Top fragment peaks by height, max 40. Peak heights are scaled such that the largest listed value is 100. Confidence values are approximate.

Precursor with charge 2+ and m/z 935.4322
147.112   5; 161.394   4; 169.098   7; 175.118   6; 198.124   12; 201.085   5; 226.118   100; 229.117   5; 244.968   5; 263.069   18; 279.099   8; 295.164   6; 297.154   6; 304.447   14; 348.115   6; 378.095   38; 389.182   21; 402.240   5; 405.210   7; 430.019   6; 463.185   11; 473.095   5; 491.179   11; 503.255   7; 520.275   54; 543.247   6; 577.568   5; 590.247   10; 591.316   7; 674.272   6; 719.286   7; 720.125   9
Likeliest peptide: DM(+15.99)DLVEVNEAFAPQYL
Confidence in the match: 99%
Runners-up: nothing close
Elemental formula: C83H124N18O29S
Monoisotopic mass: 1868.8502 Da
Bonds covered: 8 of 15
Protein match: 3-ketoacyl-CoA thiolase, mitochondrial (ACAA2, P42765)
Taxon: Homo sapiens
Observed mass: 1868.850 Da
Order taken from the database: D1-M2, V7-F11, P13-Q14, Y15-L16
Assignments: 263.069: b2; 295.164: y2; 297.154: APQ internal; 378.095: b3; 389.182: PQY internal; 405.210: y3-H2O; 463.185: a4; 491.179: b4; 520.275: y4; 590.247: b5; 591.316: y5; 719.286: b6

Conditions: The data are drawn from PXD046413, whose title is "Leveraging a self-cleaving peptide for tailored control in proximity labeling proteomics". In terms of species, the sample is from Homo sapiens. Proteins were subjected to digestion with trypsin. Acquisition was done on Q Exactive HF. Charge deconvolution was applied to those fragments whose charge was readable.